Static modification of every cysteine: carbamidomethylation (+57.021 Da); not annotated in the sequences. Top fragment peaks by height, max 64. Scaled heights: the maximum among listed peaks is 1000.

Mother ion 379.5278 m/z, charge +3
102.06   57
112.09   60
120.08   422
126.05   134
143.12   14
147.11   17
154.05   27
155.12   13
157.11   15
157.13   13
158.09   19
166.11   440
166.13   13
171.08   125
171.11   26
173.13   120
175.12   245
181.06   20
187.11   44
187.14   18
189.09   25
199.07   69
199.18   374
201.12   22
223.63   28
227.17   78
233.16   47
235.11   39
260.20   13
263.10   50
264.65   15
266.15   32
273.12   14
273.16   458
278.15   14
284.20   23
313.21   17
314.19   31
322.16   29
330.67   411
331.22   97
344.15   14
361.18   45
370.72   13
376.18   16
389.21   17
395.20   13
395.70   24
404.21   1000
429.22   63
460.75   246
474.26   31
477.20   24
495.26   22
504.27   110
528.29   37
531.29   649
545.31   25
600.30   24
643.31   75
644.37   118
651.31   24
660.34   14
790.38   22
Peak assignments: 102.06 -> a1; 112.09 -> R-NH3 immonium; 120.08 -> F immonium; 157.11 -> y1-H2O; 158.09 -> y1-NH3; 166.11 -> y2 2+; 173.13 -> int SL-CO; 175.12 -> y1; 189.09 -> a2; 199.07 -> b2-H2O; 201.12 -> int SL; 223.63 -> y3 2+; 235.11 -> int FD-CO; 263.10 -> int FD; 264.65 -> y4-NH3 2+; 273.16 -> y4 2+; 313.21 -> y2-H2O; 314.19 -> y2-NH3; 322.16 -> y5-NH3 2+; 330.67 -> y5 2+; 331.22 -> y2; 376.18 -> int LFD; 395.20 -> y6-H2O 2+; 395.70 -> y6-NH3 2+; 404.21 -> y6 2+; 429.22 -> y3-NH3; 460.75 -> y7 2+; 477.20 -> int FDVD; 495.26 -> y8-H2O 2+; 504.27 -> y8 2+; 528.29 -> y4-NH3; 643.31 -> y5-NH3; 660.34 -> y5; 790.38 -> y6-NH3
Leading candidate: ESLFDVDRR
Match confidence: 0.99
Modified residues: none; Matched intensity: 68%; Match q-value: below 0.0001; From protein: oligopeptidase A (AXG93_4079s1310, A0A176VT97); Organism: Marchantia polymorpha; Precursor neutral mass: 1135.562 Da; Residues whose order the peaks leave open: none
Probable second peptide in the scan: LLGLADR (2+, m/z 379.23): 227.17 -> b2; 284.20 -> b3; 361.18 -> y3; 531.29 -> y5; 644.37 -> y6

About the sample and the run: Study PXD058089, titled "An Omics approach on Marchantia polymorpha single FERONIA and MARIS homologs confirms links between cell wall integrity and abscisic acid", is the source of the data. Organism: Marchantia polymorpha. Protein cleavage by trypsin. Acquired on Q Exactive Plus with HCD.